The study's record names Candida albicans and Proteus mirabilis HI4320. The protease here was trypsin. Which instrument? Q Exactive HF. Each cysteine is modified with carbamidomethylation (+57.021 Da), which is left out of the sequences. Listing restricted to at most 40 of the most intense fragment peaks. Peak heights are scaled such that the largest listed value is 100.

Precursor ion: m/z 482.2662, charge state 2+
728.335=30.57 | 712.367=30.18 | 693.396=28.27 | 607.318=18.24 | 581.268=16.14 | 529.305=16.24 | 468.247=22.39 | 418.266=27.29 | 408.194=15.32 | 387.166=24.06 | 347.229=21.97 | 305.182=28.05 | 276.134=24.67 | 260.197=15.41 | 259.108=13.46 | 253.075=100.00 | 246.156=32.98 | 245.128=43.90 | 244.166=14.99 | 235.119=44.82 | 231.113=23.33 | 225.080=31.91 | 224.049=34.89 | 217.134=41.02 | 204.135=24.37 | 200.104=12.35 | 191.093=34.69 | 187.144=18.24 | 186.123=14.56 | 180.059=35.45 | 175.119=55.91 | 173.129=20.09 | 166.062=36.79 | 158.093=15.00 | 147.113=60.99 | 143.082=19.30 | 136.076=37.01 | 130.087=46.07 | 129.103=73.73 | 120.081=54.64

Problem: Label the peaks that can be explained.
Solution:
120.081 → immonium F
129.103 → y1-H2O
130.087 → y1-NH3
143.082 → b2
147.113 → y1
260.197 → y2
347.229 → y3
418.266 → y4
693.396 → y6

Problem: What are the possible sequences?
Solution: AAQFQASLK 0.99

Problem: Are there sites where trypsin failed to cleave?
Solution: Missed cleavages: none.